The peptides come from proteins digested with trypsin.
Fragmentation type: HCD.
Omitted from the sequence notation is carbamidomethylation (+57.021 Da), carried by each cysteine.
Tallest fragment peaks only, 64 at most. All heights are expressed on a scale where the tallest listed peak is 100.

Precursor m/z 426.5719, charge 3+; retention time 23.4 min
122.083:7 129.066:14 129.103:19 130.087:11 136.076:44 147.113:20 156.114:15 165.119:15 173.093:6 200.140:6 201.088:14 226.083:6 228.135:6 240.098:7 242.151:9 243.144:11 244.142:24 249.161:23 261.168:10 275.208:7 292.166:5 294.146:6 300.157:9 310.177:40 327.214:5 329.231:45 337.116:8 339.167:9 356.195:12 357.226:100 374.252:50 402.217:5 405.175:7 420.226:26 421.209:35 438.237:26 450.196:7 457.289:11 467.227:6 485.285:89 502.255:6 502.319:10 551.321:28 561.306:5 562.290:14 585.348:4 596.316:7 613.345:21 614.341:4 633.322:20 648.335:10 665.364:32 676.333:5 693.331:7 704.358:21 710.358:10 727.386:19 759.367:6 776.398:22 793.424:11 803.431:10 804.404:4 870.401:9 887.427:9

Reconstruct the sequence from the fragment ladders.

The precursor's neutral mass is 1276.694 Da, given m/z 426.5719 and charge 3+.

y-ion series, C-terminus onward, starting at 19.018 (water plus a proton):
y1 147.113: +128.095 = K
y2 310.177: +163.064 = Y
y3 438.237: +128.060 = Q
y4 551.321: +113.084 = L/I
y5 665.364: +114.043 = N
y6 793.424: +128.060 = Q
Step from the final y ion to the whole peptide (MH+): 484.28 = an open gap

Stepping through the b ions from the N-terminus, beginning from a proton (1.007):
b2 244.142: +243.135 = tentatively D + K, or R + S, order unknown
b3 357.226: +113.084 = L/I
b4 485.285: +128.059 = Q
b5 613.345: +128.060 = Q
b6 727.386: +114.041 = N

The steps fix [gap 243.135]LQQNLQYK, where a mass stands for residues that they leave open. Any L could be I.

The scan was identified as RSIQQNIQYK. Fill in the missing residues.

243.135 = RS (calculated 243.133)
Total: 1276.689 Da calculated, 1276.694 Da from the precursor.

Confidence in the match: 99%
Fragment matches: 129.10: y1-H2O; 130.09: y1-NH3; 136.08: imm. Y; 147.11: y1; 200.14: internal NI-CO; 228.14: internal NI; 242.15: internal IQ; 243.14: b4++; 244.14: b2; 292.17: y2-H2O; 310.18: y2; 329.23: a3; 356.20: internal QNI; 357.23: b3; 420.23: y3-H2O; 421.21: y3-NH3; 438.24: y3; 457.29: a4; 485.29: b4; 551.32: y4; 561.31: y9++; 585.35: a5; 596.32: b5-NH3; 613.35: b5; 648.34: y5-NH3; 665.36: y5; 710.36: b6-NH3; 727.39: b6; 776.40: y6-NH3; 793.42: y6